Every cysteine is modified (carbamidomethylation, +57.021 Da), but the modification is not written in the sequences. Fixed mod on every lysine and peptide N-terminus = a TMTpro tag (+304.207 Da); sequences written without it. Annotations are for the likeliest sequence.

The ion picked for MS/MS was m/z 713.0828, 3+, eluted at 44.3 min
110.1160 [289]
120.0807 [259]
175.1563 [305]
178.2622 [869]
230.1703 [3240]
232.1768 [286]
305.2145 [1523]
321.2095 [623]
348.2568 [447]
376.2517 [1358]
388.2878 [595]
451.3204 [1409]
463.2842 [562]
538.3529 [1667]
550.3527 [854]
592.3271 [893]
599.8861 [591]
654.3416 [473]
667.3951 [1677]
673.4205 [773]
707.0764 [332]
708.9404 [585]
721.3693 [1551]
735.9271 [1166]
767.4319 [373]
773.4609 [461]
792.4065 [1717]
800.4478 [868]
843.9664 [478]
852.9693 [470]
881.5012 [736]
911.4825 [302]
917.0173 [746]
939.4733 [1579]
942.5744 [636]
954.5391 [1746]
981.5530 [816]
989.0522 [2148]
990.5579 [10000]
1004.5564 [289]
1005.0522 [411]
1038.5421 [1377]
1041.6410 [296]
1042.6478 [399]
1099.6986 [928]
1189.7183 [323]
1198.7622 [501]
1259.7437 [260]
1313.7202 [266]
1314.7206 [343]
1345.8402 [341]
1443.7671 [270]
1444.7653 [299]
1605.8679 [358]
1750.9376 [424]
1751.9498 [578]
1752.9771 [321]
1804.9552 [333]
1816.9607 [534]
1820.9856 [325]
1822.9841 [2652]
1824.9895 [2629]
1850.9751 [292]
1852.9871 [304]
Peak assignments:
451.32,y1
538.35,y2
667.40,y3
1099.70,y4
550.35,y4^2+
1198.76,y5
599.89,y5^2+
1345.84,y6
673.42,y6^2+
708.94,y7^2+
773.46,y8^2+
881.50,y10^2+
376.25,b1
463.28,b2
592.33,b3
721.37,b4
792.41,b5
939.47,b6
1038.54,b7
735.93,b8^2+
800.45,b9^2+
843.97,b10^2+
348.26,a1
911.48,a6
707.08,precursor-H2O^3+
120.08,imm F
305.21,cleaved tag
Proposed peptides:
  ASEEAFVKESK (secure)
Modified residues: only the fixed ones; Chemical formula: C77[13C]21H160N16[15N]6O29; From protein: Clathrin light chain B (Cltb, Q6IRU5); Observed mass: 2136.227 Da; Residues the ladder does not order: none

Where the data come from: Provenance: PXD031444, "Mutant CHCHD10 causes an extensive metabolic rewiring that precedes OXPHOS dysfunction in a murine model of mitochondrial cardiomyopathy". The material is from Mus musculus. Sample conditions: material: heart. Peptides were produced with trypsin as the protease. Spectra were acquired by HCD fragmentation; the instrument was Orbitrap Fusion Lumos.